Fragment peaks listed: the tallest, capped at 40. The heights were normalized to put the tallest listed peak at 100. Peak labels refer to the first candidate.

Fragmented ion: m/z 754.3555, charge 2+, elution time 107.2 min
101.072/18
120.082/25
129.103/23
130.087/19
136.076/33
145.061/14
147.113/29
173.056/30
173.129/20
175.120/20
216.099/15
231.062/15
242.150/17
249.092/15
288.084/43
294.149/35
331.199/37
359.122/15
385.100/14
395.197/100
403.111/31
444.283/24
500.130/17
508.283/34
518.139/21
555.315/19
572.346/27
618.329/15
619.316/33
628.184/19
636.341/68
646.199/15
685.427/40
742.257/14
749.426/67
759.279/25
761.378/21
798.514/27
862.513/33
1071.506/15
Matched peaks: 147.11 y1, 294.15 y2, 395.20 y3, 508.28 y4, 636.34 y5, 749.43 y6, 862.51 y7, 173.06 b2, 288.08 b3, 403.11 b4, 518.14 b5, 646.20 b6, 759.28 b7, 129.10 y1-18, 130.09 y1-17, 331.20 y3-64, 444.28 y4-64, 572.35 y5-64, 618.33 y5-18, 619.32 y5-17, 685.43 y6-64, 798.51 y7-64, 385.10 b4-18, 500.13 b5-18, 628.18 b6-18, 742.26 b7-17, 145.06 a2, 231.06 internal DD, 242.15 internal QL, 249.09 internal TM(+15.99), 359.12 internal DDQ, 101.07 immonium Q
Sequence: DGDDDQLIQITM(+15.99)K
Reliability: very strong
PTMs: oxidation on M12; Monoisotopic mass: 1506.6872 Da; Error: +6.1 ppm; Bond coverage: 11 of 12; Precursor neutral mass: 1506.696 Da

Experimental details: Material from Homo sapiens was analysed. Sample details: method: Q Exactive, LC-MS/MS. Tandem mass spectra were obtained by HCD.